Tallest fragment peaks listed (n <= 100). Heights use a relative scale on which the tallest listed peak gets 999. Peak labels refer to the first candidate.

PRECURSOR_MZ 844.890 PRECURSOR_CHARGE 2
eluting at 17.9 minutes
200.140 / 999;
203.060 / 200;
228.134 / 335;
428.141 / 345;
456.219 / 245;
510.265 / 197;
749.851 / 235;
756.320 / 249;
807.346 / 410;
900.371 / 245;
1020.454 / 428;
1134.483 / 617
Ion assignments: 1134.483: y10, 228.134: b2 +NI, 456.219: b4 +NN, 200.140: a2
Sequences that fit: {"NINNVNNVNC[Carbamidomethyl]GDDVK": "fairly confident, 90%"}
PTMs: carbamidomethylation on C10
Chemical formula: C66H109N23O27S
Intensity explained: 49%
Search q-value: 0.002
Observed mass: 1687.765 Da
Specificity: one end was not made by the enzyme
Order not shown by the fragments: N1-I2, N6-K15

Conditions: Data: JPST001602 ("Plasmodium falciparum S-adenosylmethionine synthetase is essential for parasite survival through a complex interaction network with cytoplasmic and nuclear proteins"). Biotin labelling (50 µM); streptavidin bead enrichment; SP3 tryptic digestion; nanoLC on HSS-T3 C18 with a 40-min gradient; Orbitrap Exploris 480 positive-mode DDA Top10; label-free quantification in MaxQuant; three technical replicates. Proteins were subjected to digestion with trypsin. Precursor fragmentation: HCD.